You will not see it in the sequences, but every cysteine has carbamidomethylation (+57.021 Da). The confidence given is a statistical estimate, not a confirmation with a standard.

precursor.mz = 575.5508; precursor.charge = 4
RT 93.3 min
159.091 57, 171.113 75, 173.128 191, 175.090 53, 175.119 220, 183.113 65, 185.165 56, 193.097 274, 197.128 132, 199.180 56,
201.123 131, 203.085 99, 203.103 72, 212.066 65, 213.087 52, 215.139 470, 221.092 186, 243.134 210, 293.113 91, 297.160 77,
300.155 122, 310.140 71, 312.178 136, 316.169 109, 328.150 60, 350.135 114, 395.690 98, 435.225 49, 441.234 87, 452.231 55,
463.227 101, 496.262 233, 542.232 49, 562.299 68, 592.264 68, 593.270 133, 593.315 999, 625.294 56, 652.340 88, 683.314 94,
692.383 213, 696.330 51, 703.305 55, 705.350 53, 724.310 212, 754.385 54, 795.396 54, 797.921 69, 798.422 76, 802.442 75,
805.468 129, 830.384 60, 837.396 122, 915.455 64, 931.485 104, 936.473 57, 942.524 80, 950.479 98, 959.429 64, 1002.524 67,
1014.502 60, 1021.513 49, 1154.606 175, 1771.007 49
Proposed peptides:
- LEGYELPTELPDHLVPPSHR	99%
Modified residues: none
Formula: C104H159N27O32
Precursor error: +4.2 ppm
Matched intensity: 62%
Backbone bonds with an ion: 12 of 19
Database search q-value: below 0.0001
Source protein: EH-domain containing 4 (ehd4, A0A8P4G462)
Location: 522-541
Peak labels: 175.119 -> y1 | 193.097 -> internal GY-CO | 197.128 -> internal VP | 213.087 -> internal PD | 215.139 -> a2 | 221.092 -> internal GY | 243.134 -> b2 | 293.113 -> internal YE | 297.160 -> y5 2+ | 300.155 -> b3 | 310.140 -> internal PTE-H2O | 312.178 -> y2 | 328.150 -> internal PTE | 350.135 -> internal EGY | 441.234 -> internal ELPT | 463.227 -> internal LPDH | 496.262 -> y4 | 562.299 -> internal PDHLV | 592.264 -> b5 | 593.315 -> y5 | 692.383 -> y6 | 705.350 -> b6 | 795.396 -> b14-H2O 2+ | 797.921 -> y14 2+ | 798.422 -> y14 2+ isotope | 805.468 -> y7 | 942.524 -> y8 | 1154.606 -> y10

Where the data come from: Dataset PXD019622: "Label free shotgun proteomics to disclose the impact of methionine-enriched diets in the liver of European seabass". Sample organism: Dicentrarchus labrax. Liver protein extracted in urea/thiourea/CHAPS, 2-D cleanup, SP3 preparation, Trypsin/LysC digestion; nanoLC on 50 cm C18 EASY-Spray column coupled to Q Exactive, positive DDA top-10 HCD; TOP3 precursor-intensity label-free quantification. Sample details: material: liver; time: 85 days of feeding. Proteins were subjected to digestion with trypsin. Recorded on Q Exactive.